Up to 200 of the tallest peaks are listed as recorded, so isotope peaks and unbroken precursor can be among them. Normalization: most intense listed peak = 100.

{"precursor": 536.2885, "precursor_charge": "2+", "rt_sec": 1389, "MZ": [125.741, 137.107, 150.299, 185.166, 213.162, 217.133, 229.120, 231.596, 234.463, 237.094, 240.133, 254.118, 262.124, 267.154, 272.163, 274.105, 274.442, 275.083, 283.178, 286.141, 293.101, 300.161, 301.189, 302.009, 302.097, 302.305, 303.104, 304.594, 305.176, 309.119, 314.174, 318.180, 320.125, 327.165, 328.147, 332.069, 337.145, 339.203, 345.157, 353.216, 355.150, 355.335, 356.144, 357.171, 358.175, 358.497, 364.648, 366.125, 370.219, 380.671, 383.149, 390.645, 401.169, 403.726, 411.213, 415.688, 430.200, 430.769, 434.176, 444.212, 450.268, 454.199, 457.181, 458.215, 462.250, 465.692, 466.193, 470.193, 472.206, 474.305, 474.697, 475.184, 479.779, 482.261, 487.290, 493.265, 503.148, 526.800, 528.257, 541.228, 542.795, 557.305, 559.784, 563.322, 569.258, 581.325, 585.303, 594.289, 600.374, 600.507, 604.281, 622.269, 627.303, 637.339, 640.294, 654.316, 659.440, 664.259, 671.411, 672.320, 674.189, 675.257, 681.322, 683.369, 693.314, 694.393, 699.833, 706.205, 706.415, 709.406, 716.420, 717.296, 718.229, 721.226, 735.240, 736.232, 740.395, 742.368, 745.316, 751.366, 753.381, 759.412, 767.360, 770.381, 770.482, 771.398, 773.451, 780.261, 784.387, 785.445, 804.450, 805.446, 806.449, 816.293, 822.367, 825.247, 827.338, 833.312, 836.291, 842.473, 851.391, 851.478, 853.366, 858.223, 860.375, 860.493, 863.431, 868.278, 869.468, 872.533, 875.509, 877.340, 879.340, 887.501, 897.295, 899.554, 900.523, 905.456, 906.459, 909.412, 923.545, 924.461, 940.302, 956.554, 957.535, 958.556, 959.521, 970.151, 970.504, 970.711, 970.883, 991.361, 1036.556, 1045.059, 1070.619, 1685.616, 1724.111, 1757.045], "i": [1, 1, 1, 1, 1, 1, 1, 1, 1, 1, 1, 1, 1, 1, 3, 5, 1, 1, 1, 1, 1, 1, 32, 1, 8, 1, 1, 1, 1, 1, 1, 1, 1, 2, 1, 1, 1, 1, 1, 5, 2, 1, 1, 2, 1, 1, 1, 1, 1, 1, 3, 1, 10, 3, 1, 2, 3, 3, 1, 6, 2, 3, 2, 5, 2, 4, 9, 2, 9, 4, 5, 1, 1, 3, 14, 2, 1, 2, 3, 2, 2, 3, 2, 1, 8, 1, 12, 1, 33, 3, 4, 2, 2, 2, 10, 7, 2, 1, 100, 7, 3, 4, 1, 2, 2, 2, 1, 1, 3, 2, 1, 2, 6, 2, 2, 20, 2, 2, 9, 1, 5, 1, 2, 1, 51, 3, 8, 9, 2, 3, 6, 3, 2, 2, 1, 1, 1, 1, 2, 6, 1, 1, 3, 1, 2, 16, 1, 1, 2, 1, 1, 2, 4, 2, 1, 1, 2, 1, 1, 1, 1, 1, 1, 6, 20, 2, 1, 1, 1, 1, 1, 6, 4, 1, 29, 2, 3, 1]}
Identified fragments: y3 at 301.189; y5 at 487.290; y6 at 600.374; y7 at 671.411; y8 at 770.482; y9++ at 450.268; y10 at 956.554; b3 at 302.097; b4 at 401.169; b5 at 472.206; b7 at 672.320; b8 at 771.398; y3-H2O at 283.178; b5-H2O at 454.199; b7-H2O at 654.316; b8-H2O at 753.381; a3 at 274.105; a5 at 444.212; internal EV at 229.120; internal AIS at 272.163; internal GEV at 286.141
Plausible peptides:
- N(+0.98)GEVAISVPGK	very likely, 95%
Modified residues: deamidation on N1 | Stretches of unproven order: P9-K11

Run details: The sample was sourced from Phytophthora nicotianae. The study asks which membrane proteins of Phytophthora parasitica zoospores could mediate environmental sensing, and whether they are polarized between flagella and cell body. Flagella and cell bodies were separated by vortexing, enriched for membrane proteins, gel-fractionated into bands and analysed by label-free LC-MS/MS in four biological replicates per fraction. Sample conditions: material: zoospore flagella membrane fraction; time: zoospore stage; medium: V8 liquid medium, then 2% water agar for 7 days, zoospores released in water; extract: membrane-enriched (Mem-PER), SDS-PAGE gel band in-gel tryptic digest. The proteins underwent trypsin digestion. Instrument for these spectra: timsTOF Pro.